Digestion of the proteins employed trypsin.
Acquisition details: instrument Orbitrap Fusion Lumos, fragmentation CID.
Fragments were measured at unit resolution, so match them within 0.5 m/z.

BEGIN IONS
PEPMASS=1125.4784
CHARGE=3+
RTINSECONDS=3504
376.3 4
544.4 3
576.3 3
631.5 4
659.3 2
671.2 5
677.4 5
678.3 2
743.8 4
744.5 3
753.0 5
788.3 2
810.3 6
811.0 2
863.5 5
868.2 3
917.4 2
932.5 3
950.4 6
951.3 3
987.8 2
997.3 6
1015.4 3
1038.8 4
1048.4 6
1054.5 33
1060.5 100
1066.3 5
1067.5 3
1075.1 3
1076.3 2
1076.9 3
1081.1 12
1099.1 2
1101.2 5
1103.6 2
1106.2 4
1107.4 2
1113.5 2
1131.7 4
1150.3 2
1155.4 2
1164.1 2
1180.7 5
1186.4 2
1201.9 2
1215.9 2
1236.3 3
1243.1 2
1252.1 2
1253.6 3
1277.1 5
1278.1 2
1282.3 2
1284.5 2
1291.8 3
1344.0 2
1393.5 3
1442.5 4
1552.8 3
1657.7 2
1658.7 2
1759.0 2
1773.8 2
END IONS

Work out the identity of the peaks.
376.3 (y1); 576.3 (y3); 677.4 (y4); 863.5 (y6); 950.4 (y7); 544.4 (y8^2+); 631.5 (y10^2+); 753.0 (y12^2+); 810.3 (y13^2+); 1180.7 (y19^2+); 1015.4 (b6); 1131.7 (y19-98^2+); 659.3 (b4-98); 788.3 (b5-98); 917.4 (b6-98); 1054.5 (b7-18); 1284.5 (b9-98); 1657.7 (b12-98); 1048.4 (b15-18^2+); 1164.1 (b18-98^2+); 678.3 (y4 M+1); 951.3 (y7 M+1); 1658.7 (b12-98 M+1)

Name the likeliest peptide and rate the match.
[TMT6plex]-VNFS[Phospho]EEGET[Phospho]EEDDQDSSHSSVTTVK[TMT6plex], probability 95%

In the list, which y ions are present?
y1, y3, y4, y6, y7, y8, y10, y12, y13 and y19.

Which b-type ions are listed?
b6.

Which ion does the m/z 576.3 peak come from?
The ion at m/z 576.3 is y3, corresponding to the last 3 residues (TVK), charge 1+.